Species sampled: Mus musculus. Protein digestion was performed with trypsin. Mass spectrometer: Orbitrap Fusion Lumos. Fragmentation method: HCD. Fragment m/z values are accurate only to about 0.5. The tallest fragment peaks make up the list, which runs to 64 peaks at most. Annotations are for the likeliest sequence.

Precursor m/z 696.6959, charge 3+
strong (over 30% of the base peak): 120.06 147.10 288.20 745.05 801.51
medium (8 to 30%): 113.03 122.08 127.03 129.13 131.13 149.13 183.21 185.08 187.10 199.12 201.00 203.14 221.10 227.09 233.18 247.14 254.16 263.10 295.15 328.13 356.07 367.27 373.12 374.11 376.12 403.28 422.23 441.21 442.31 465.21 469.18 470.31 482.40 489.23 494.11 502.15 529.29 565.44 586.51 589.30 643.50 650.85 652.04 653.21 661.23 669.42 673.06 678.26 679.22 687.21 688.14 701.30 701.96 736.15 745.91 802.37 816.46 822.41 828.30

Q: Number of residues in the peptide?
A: Its length is 19 residues.

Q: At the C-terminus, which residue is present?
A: Arginine, written R.

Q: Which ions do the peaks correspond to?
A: 745.05 is y14^2; 801.51 is y15^2 or b8; 288.20 is y2; 120.06 is Imm-F; 589.30 is y4; 529.29 is y9^2; 816.46 is y6; 701.30 is y13^2 or b14^2; 673.06 is y12^2; 403.28 is y3; 227.09 is b2; 199.12 is a2

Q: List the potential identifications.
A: EPFLLSGGDDGALKVWDLR, firm

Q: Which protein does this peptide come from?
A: Glutamate-rich WD repeat-containing protein 1 (Grwd1, Q810D6), residues 320 to 338.

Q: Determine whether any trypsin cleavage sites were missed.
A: 1 altogether: after K14.